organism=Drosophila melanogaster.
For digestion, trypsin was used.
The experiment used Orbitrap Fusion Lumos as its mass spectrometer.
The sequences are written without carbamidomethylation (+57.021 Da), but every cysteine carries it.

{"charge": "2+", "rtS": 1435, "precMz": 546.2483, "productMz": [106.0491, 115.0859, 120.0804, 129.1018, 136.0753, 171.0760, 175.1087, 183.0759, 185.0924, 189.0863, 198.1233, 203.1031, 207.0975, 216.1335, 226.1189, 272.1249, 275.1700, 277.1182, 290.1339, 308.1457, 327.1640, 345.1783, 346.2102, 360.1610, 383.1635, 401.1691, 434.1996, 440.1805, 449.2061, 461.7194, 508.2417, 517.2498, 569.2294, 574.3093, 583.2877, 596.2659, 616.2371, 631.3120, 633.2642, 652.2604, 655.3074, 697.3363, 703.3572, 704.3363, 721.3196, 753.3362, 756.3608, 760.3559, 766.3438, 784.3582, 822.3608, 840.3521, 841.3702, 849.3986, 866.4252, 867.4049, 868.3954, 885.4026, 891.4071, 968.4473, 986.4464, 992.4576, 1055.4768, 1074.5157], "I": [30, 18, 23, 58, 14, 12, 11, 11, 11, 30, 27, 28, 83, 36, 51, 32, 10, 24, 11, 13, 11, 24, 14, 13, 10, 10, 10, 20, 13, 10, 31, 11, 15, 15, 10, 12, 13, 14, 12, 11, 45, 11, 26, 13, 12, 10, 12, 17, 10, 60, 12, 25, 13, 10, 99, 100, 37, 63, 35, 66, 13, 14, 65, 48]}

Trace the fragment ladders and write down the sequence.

Precursor neutral mass is 1090.482 Da (m/z 546.2483, charge state 2+).

y ions: C-terminus first, starting mass water plus a proton (19.018):
y1 106.0491: +87.0313 = S
y2 207.0975: +101.0484 = T
y3 308.1457: +101.0482 = T
Final y -> MH+: 783.34 = a gap that this step does not resolve

In the b series, reading runs from the N-terminus and begins at a proton (1.007):
b2 216.1335: +215.1262 = tentatively K + S, order unknown
b3 345.1783: +129.0448 = E
b4 508.2417: +163.0634 = Y
b5 655.3074: +147.0657 = F
b6 784.3582: +129.0508 = E
b7 885.4026: +101.0444 = T
b8 986.4464: +101.0438 = T
Last b -> MH+ - H2O (whole peptide): 87.03 = S

Partial sequence: <215.1262>EYFETTS.

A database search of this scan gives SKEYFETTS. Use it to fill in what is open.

215.1262: SK, 215.127 by calculation
Whole peptide: calculated 1090.482 Da, measured 1090.482.

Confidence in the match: very high
Peak annotations:
- 106.0491: y1
- 120.0804: immonium F
- 136.0753: immonium Y
- 175.1087: int TT-28
- 185.0924: int TT-18
- 189.0863: y2-18
- 198.1233: b2-18
- 203.1031: int TT
- 207.0975: y2
- 216.1335: b2
- 277.1182: int FE
- 290.1339: y3-18
- 308.1457: y3
- 327.1640: b3-18
- 345.1783: b3
- 434.1996: b7-18^2
- 440.1805: int EYF
- 508.2417: b4
- 655.3074: b5
- 756.3608: a6
- 766.3438: b6-18
- 784.3582: b6
- 867.4049: b7-18
- 885.4026: b7
- 968.4473: b8-18
- 986.4464: b8